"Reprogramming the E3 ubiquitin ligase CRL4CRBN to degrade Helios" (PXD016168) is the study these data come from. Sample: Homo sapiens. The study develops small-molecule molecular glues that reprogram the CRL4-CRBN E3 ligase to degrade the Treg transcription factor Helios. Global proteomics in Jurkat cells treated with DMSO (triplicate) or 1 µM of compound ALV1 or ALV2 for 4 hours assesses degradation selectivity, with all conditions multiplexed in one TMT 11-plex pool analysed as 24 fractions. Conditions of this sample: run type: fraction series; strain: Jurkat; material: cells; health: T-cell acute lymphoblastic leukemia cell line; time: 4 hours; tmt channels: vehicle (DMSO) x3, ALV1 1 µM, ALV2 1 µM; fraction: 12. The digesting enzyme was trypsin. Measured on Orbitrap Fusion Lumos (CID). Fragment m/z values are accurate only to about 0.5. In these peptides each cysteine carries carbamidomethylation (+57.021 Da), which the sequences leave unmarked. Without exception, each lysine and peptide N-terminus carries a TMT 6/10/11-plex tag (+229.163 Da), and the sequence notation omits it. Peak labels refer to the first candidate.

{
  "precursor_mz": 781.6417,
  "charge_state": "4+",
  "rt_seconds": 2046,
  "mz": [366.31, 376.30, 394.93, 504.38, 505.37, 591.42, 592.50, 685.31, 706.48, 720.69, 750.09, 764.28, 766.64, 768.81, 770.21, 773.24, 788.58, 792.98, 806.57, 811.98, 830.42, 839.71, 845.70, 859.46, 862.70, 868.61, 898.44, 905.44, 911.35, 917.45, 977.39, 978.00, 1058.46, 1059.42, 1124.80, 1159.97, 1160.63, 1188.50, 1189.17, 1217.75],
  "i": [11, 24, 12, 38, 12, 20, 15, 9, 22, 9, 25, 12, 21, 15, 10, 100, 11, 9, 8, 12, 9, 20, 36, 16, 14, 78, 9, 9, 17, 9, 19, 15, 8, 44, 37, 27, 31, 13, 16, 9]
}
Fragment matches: 504.38 -> y2; 1159.97 -> b19^2; 376.30 -> y1; 591.42 -> y3; 977.39 -> b16^2; 859.46 -> y7-18; 1188.50 -> b20^2; 505.37 -> y2 13C; 788.58 -> y6-18; 770.21 -> b12^2; 806.57 -> y6; 1058.46 -> b17^2
Sequence: GQQQQQQQQGAVGHGYYMAGGTSQK
Assignment confidence: good
Competing matches: n/a
Modifications: only the fixed ones; Elemental formula: C126[13C]8H209N39[15N]2O43S; Theoretical neutral mass: 3122.5358 Da; Precursor mass error: +0.6 ppm; Intensity explained: 25%; Protein match: Angiomotin-like protein 1 (AMOTL1, Q8IY63); Residues: 203-227; Order not fixed by the main ion series: G1-V12, G13-Y16, M18-A19, G21-T22